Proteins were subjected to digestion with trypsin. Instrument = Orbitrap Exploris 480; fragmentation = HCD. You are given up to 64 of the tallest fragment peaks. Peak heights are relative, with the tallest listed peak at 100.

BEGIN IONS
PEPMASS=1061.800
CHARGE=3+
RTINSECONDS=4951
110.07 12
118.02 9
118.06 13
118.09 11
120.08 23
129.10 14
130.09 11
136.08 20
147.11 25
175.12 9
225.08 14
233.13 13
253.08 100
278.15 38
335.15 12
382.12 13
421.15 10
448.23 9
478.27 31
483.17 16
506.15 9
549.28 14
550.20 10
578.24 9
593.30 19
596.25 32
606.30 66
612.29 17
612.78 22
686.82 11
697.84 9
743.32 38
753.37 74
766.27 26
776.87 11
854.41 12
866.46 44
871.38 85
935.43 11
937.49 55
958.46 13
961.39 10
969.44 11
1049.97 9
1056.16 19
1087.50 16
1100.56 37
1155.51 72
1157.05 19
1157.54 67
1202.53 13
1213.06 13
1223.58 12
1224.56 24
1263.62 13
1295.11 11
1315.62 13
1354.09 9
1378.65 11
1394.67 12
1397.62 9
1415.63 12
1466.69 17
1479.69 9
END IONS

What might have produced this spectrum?
NNVFHLEDGEPYC(+57.02)ETDYYALFGTIC(+57.02)R 0.99

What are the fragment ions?
110.07 [immonium H], 120.08 [immonium F], 136.08 [immonium Y], 175.12 [y1], 335.15 [y2], 421.15 [internal PYC(+57.02)], 448.23 [y3], 506.15 [internal C(+57.02)ETD], 549.28 [y4], 550.20 [internal EPYC(+57.02)], 606.30 [y5], 612.29 [b5], 753.37 [y6], 766.27 [internal PYC(+57.02)ETD], 854.41 [b7], 866.46 [y7], 937.49 [y8], 969.44 [b8], 1100.56 [y9], 1155.51 [b10], 1263.62 [y10], 1378.65 [y11], 1397.62 [b12-H2O], 1415.63 [b12], 1479.69 [y12]

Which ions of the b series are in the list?
b5, b7, b8, b10 and b12.

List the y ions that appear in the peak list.
y1, y2, y3, y4, y5, y6, y7, y8, y9, y10, y11 and y12.

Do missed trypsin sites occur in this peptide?
None.